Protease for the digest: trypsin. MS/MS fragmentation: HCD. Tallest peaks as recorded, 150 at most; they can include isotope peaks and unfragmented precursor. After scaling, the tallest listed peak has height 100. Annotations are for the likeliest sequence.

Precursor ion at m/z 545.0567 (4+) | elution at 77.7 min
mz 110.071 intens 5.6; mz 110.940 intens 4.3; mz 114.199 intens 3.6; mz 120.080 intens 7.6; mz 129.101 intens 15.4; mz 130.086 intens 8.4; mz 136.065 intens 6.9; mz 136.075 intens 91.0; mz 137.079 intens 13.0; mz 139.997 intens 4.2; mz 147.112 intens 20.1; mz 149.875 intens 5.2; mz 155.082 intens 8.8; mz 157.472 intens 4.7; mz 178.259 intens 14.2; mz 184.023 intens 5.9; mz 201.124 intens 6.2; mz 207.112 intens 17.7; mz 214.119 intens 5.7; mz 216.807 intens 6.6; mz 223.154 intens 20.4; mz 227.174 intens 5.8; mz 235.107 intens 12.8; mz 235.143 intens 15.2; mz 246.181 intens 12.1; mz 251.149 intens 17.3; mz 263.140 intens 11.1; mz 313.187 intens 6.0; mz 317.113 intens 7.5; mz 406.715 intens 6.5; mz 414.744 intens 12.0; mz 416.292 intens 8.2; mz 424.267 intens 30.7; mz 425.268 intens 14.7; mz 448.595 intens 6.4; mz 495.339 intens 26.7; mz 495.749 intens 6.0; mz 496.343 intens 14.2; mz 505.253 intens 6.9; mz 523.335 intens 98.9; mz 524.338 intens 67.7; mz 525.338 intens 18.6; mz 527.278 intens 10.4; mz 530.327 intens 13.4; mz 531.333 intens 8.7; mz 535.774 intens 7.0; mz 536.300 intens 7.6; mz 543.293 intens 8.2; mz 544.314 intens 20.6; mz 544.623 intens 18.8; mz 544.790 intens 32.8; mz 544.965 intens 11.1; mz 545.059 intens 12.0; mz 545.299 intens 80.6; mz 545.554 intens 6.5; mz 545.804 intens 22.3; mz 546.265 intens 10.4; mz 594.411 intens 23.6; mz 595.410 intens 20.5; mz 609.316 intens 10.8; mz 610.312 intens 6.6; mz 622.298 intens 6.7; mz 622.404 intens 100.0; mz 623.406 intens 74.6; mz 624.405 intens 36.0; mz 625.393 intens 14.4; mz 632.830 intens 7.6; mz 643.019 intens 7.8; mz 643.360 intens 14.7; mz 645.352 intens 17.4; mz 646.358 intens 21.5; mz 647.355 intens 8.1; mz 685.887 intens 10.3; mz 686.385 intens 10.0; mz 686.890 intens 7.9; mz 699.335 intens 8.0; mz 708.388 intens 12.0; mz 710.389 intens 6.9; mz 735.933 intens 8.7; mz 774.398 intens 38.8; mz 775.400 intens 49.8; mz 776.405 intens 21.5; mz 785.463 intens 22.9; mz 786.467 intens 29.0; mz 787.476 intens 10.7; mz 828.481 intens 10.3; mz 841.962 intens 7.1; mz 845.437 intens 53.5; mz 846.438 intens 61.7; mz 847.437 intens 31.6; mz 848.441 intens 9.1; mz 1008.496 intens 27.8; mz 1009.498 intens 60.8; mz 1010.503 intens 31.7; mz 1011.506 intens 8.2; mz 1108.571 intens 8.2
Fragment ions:
223.154  a2
147.112  y1
251.149  b2
129.101  y1-H2O
643.360  y6-NH3
246.181  y2
545.059  precursor^4+
414.744  y8^2+
708.388  b6
609.316  b5
828.481  y8
685.887  y13^2+
686.385  y13^2+ iso1
130.086  y1-NH3
686.890  y13^2+ iso2
643.019  y18^3+
120.080  imm. F
841.962  y16^2+
110.071  imm. H
Peptide: HLPFNVVNKDGKPAVEVSVK [90%]
Modifications: none
Theoretical neutral mass: 2176.2004 Da
Bonds covered: 8 of 19
Precursor neutral mass: 2176.198 Da
Order not fixed by the main ion series: H1-L2, P3-F4, N8-K12, P13-S18